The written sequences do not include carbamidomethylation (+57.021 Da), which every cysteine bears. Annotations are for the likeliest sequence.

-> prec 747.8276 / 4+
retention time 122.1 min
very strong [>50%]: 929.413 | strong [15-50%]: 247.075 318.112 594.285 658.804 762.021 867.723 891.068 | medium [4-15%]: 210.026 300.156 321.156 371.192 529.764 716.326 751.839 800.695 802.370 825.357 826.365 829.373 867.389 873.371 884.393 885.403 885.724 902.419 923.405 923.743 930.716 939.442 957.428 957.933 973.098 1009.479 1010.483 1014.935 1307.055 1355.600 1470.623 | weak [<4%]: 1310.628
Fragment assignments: 902.419 y6, 529.764 y7++, 594.285 y8++, 658.804 y9++, 716.326 y10++, 751.839 y11++, 802.370 y12++, 957.428 y14++, 1014.935 y15++, 762.021 y17+++, 829.373 y19+++, 867.389 y20+++, 891.068 y21+++, 929.413 y22+++, 973.098 y23+++, 318.112 b3, 321.156 y2-NH3, 247.075 internal MD, 867.723 y20+++ isotope, 957.933 y14++ isotope
Top hit: AMDANSDVRDFYTADEERYNTWYR
Reliability: high
Alternative assignments: n/a
Modified residues: none | Molecular formula: C129H182N36O45S | Theoretical neutral mass: 2987.2780 Da | Error: +1.1 ppm | Intensity explained: 73% | Bond coverage: 15 of 23 | Protein match: Uncharacterized protein (LtaPh_2207100, A0A640KHK3) | Observed mass: 2987.281 Da

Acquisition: Species in the dataset: Leishmania tarentolae and Trypanosoma cruzi cruzi. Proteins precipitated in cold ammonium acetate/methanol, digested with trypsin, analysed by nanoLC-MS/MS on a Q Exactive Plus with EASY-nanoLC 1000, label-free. Proteins were subjected to digestion with trypsin.